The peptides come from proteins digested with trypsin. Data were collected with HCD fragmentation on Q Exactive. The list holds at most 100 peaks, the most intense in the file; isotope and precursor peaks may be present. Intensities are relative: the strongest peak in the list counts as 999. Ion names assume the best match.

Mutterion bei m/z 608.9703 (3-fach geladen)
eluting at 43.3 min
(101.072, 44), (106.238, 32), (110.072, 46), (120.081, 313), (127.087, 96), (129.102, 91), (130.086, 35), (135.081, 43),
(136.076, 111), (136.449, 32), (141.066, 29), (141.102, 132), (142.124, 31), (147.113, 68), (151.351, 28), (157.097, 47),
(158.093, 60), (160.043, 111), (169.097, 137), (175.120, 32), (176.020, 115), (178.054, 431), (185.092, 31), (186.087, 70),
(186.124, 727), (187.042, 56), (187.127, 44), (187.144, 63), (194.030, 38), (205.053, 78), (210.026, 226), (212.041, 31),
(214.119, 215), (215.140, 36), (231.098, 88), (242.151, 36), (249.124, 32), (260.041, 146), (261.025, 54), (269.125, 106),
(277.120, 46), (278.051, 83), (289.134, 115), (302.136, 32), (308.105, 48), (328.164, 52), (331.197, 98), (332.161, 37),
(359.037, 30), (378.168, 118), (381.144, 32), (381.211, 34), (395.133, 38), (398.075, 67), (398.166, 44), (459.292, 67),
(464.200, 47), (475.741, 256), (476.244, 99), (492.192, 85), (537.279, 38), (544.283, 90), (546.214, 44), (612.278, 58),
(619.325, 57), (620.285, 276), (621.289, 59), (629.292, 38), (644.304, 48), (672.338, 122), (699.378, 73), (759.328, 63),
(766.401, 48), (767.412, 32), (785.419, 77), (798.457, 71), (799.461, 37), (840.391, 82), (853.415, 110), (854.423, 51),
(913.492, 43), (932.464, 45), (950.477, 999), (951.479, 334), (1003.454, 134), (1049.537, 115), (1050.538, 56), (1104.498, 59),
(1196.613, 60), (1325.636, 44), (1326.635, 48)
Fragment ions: 120.081: imm(F); 129.102: y1-18; 130.086: y1-17; 147.113: y1; 157.097: y3-18^2; 158.093: internal-NA-28; 185.092: internal-PS; 186.087: internal-NA; 186.124: a2; 187.127: a2+i; 214.119: b2; 231.098: internal-TE; 249.124: internal-EF-28; 277.120: internal-EF; 289.134: internal-C[Carbamidomethyl]K; 302.136: internal-ATE; 308.105: internal-FC[Carbamidomethyl]; 328.164: b3; 331.197: y3; 332.161: internal-PSF; 378.168: internal-TEF; 459.292: y4; 475.741: y8^2; 476.244: y8^2+i; 492.192: internal-PSFC[Carbamidomethyl]; 619.325: y5; 620.285: internal-PSFC[Carbamidomethyl]K; 621.289: internal-PSFC[Carbamidomethyl]K+i; 629.292: b6; 759.328: b7-17; 766.401: y6; 853.415: y7; 854.423: y7+i; 932.464: y8-18; 950.477: y8; 951.479: y8+i; 1049.537: y9; 1050.538: y9+i; 1196.613: y10
Candidates, best first:
* NVNATEFVPSFC[Carbamidomethyl]KPSK (99%)
Modified residues: carbamidomethylation on C12; Formula: C81H125N21O25S; Calculated monoisotopic mass: 1823.8876 Da; Measured neutral mass: 1823.889 Da; Peptide ends: one end was not made by the enzyme; Order taken from the database: N1-V2, A4-E6, P14-S15